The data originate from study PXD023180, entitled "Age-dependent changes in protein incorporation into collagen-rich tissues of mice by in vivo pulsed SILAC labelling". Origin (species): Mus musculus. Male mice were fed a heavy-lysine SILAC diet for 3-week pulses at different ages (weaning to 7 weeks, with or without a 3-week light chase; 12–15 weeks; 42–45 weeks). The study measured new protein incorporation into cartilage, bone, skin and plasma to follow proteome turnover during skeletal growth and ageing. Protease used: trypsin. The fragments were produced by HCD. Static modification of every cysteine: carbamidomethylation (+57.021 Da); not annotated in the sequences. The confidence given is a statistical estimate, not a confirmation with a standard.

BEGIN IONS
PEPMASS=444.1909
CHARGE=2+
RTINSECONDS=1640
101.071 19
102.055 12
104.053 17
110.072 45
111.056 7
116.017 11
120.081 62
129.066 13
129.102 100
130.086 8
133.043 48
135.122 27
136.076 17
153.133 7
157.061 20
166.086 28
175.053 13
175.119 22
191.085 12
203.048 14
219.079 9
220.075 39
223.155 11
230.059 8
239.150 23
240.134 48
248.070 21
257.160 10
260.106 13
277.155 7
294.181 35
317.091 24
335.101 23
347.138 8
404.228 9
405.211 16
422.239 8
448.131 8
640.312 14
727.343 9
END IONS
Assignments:
ion	m/z
y(1) +F	166.086
y(2) +K	294.181
y(3) +Q	422.239
y(5) +SM	640.312
y(6) +S	727.343
b(2) +CS	248.070
b(3) +S	335.101
y(2)-NH3	277.155
y(3)-H2O	404.228
y(3)-NH3	405.211
b(2)-H2O	230.059
b(3)-H2O	317.091
b(4)-H2O	448.131
a(1)	133.043
a(2)	220.075
internal SM-CO	191.085
internal SM	219.079
internal QK	257.160
internal MQ	260.106
internal SMQ	347.138
immonium Q	101.071
immonium M	104.053
immonium F	120.081
First choice: CSSMQKF
Confidence: 0.99
Alternatives: none
Precursor error: -0.5 ppm; Protein match: Albumin (Alb, P07724); Protein positions: 224-230; Organism: Mus musculus; Termini: one end was not made by the enzyme